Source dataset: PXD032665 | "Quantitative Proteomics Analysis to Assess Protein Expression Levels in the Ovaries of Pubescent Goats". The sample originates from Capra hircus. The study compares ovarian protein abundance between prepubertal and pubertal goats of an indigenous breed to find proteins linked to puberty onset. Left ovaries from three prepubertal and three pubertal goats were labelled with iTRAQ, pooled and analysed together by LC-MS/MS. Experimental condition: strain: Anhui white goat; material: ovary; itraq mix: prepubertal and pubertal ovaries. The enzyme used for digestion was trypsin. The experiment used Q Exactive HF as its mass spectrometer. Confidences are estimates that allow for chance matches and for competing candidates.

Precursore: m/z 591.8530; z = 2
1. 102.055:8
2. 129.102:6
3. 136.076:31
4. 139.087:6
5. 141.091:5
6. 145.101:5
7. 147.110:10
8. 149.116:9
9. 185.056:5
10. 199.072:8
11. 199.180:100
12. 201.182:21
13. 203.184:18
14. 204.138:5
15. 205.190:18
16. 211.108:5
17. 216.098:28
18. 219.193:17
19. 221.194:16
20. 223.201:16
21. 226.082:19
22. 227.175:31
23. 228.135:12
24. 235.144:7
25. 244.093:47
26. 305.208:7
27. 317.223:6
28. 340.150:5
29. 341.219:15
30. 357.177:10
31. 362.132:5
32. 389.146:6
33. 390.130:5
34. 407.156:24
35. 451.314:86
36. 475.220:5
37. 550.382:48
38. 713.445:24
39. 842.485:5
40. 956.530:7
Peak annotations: 451.314 [y1]; 550.382 [y2]; 713.445 [y3]; 842.485 [y4]; 956.530 [y5]; 227.175 [b2]; 341.219 [b3]; 199.180 [a2]; 216.098 [int. NE-CO]; 226.082 [int. NE-H2O]; 228.135 [int. IN]; 244.093 [int. NE]; 357.177 [int. INE]; 389.146 [int. NEY-H2O]; 407.156 [int. NEY]; 102.055 [E immonium]; 136.076 [Y immonium]
Peptide: LINEYVK[iTRAQ8plex]
Estimated confidence: very high
PTMs: an iTRAQ 8-plex tag on K7 | Chemical formula: C48[13C]7H91N12[15N]O15 | Precursor error: -4.1 ppm | Cleavages seen: 5 of 6 | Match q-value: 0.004